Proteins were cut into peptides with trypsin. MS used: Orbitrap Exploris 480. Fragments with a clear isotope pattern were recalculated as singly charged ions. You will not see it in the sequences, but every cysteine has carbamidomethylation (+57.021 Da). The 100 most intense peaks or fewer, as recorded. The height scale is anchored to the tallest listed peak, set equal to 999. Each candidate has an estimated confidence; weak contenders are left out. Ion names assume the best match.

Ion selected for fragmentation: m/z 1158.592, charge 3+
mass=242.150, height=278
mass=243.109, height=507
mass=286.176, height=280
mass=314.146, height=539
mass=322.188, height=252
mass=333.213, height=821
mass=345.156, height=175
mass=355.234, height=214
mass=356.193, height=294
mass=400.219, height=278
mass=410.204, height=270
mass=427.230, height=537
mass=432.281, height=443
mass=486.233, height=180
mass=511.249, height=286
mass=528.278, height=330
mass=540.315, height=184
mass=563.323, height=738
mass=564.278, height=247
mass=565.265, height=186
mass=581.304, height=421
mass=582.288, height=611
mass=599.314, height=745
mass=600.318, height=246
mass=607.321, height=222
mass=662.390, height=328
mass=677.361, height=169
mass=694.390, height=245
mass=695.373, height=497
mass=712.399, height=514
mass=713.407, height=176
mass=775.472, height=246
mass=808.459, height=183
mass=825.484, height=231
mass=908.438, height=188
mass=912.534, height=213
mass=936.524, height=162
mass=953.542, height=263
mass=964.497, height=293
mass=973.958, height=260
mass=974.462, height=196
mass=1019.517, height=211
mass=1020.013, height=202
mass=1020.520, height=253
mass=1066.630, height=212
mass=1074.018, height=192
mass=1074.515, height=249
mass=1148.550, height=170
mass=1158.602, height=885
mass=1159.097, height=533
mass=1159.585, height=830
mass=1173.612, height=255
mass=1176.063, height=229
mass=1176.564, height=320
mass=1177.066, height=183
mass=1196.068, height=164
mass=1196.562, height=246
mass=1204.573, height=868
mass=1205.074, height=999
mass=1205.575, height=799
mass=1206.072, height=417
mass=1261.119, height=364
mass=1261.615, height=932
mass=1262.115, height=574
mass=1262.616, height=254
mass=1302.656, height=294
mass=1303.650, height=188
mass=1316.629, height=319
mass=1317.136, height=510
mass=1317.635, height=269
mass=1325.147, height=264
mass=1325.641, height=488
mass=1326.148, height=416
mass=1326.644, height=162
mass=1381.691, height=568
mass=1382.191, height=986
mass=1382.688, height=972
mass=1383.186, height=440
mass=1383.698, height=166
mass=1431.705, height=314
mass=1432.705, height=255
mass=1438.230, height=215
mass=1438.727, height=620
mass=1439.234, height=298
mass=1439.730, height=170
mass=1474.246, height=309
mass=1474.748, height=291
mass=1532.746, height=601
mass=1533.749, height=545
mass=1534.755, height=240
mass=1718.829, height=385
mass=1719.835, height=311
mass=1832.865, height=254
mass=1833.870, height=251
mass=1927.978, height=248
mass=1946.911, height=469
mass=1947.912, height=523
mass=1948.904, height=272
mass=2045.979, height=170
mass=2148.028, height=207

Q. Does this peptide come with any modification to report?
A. None to report.

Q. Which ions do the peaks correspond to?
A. 242.150 int LQ, 243.109 int NQ, 286.176 b3, 314.146 int NQA, 333.213 y3, 355.234 int ILQ, 356.193 int LNQ, 400.219 b4, 427.230 int ALNQ, 432.281 y4, 511.249 b5-NH3, 528.278 b5, 563.323 y5, 581.304 b6-H2O, 582.288 b6-NH3, 599.314 b6, 600.318 b6+i, 662.390 y6, 694.390 b7-H2O, 695.373 b7-NH3, 712.399 b7, 713.407 b7+i, 775.472 y7, 808.459 b8-NH3, 825.484 b8, 912.534 y8, 936.524 b9-NH3, 953.542 b9, 973.958 y16²⁺, 974.462 y16²⁺+i, 1066.630 b10, 1074.018 y18²⁺, 1074.515 y18²⁺+i, 1173.612 y10, 1176.063 y20²⁺, 1176.564 y20²⁺+i, 1177.066 y20²⁺+2i, 1196.068 y21-NH3²⁺, 1196.562 y21-NH3²⁺+i, 1204.573 y21²⁺, 1205.074 y21²⁺+i, 1205.575 y21²⁺+2i, 1206.072 y21²⁺+3i, 1261.119 y22²⁺, 1261.615 y22²⁺+i, 1262.115 y22²⁺+2i, 1262.616 y22²⁺+3i, 1302.656 y11, 1303.650 y11+i, 1316.629 y23-NH3²⁺, 1317.136 y23-NH3²⁺+i, 1317.635 y23-NH3²⁺+2i, 1325.147 y23²⁺, 1325.641 y23²⁺+i, 1326.148 y23²⁺+2i, 1326.644 y23²⁺+3i, 1381.691 y24²⁺, 1382.191 y24²⁺+i, 1382.688 y24²⁺+2i, 1383.186 y24²⁺+3i, 1431.705 y12, 1432.705 y12+i, 1438.230 y25²⁺, 1438.727 y25²⁺+i, 1439.234 y25²⁺+2i, 1439.730 y25²⁺+3i, 1532.746 y13, 1533.749 y13+i, 1534.755 y13+2i, 1718.829 y14, 1719.835 y14+i, 1832.865 y15, 1833.870 y15+i, 1946.911 y16, 1947.912 y16+i, 1948.904 y16+2i, 2045.979 y17

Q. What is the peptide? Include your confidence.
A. TALNQAILQLGGFTVNNWTEECTHLVMVSVK
Chance of being right: 0.99